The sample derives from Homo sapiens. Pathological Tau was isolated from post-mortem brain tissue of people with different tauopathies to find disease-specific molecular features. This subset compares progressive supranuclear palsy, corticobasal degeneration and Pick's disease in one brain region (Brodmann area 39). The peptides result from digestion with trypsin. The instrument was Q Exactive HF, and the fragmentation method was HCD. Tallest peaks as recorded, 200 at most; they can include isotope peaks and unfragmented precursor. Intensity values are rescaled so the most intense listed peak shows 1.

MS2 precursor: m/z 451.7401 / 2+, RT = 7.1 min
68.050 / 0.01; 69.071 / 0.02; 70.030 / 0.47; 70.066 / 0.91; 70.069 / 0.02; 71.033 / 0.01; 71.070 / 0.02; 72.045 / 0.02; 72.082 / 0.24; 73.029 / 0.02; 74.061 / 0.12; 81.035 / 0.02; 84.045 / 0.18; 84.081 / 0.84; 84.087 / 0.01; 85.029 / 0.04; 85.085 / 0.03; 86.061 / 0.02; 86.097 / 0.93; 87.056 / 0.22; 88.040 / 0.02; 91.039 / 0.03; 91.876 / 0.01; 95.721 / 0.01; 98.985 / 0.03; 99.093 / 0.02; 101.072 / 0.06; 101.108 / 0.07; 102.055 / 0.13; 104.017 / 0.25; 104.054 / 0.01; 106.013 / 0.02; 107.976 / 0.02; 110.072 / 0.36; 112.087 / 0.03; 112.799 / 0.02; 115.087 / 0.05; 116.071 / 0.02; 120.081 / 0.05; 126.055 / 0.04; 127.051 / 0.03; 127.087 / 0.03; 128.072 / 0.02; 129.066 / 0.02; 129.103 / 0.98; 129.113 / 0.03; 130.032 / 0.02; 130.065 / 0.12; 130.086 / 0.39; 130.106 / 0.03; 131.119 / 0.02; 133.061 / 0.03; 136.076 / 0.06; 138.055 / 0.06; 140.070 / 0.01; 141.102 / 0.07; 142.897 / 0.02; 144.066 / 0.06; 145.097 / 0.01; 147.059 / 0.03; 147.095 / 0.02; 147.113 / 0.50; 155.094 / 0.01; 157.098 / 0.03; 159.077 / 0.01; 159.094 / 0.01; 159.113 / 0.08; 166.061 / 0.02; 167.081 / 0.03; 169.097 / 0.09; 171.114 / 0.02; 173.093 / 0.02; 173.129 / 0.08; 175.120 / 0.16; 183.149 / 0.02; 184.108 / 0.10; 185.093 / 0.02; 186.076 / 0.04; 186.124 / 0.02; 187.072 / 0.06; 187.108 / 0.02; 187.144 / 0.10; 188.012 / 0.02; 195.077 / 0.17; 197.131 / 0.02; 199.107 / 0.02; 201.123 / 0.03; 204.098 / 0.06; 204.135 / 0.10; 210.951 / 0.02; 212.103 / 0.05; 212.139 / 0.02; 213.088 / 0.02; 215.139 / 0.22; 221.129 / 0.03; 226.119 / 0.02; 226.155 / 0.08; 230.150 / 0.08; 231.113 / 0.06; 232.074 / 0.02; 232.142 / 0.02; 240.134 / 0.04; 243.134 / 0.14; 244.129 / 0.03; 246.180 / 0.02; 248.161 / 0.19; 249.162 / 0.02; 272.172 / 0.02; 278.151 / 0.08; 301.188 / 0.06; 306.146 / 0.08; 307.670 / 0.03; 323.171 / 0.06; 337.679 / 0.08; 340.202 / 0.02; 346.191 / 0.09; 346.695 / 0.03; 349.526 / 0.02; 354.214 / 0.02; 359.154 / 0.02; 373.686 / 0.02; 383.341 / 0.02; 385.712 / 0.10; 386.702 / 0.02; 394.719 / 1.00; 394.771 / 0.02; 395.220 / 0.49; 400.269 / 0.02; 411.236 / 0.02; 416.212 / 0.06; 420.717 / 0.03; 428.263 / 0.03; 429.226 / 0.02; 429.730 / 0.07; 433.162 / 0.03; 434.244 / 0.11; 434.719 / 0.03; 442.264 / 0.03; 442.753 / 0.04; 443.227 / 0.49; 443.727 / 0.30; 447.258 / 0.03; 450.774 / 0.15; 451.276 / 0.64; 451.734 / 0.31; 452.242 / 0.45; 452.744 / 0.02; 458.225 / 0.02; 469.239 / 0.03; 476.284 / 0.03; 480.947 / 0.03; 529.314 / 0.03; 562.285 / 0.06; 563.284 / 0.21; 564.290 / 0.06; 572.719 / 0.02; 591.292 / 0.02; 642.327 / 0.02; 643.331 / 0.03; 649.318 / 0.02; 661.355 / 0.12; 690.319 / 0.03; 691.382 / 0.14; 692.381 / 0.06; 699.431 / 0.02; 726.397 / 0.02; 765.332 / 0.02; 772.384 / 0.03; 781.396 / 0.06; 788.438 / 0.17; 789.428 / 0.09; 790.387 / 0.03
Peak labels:
y1 +K 147.113
y2 +T 248.161
y3 +W 434.244
y4 +E 563.284
y5 +K 691.382
y5++ 346.191
y6 +P 788.438
y6++ 394.719
b2 +NP 212.103
b3 +K 340.202
b4 +E 469.239
y1-H2O 129.103
y1-NH3 130.086
y2-H2O 230.150
y5-NH3++ 337.679
y6-H2O++ 385.712
b2-NH3 195.077
b3-NH3 323.171
b4-H2O++ 226.119
a1 87.056
a2 184.108
parent-NH3++ 443.227
internal PKEWT 642.327
P immonium 70.066
T immonium 74.061
E-H2O immonium 84.045
K-NH3 immonium 84.081
K immonium 101.108
E immonium 102.055
W immonium 159.094
P immonium isotope 71.070
K-NH3 immonium isotope 85.085
y2 isotope 249.162
y5++ isotope 346.695
y6++ isotope 395.220
parent-NH3++ isotope 443.727
y4 isotope 564.290
y5 isotope 692.381
Peptide: NPKEWTK
Estimated confidence: 0.99
Not ruled out: nothing close
Chemical formula: C41H63N11O12; Error: -0.1 ppm; Intensity explained: 50%; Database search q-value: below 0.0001; Protein: Glycogen phosphorylase, brain form (PYGB, P11216); Organism: Homo sapiens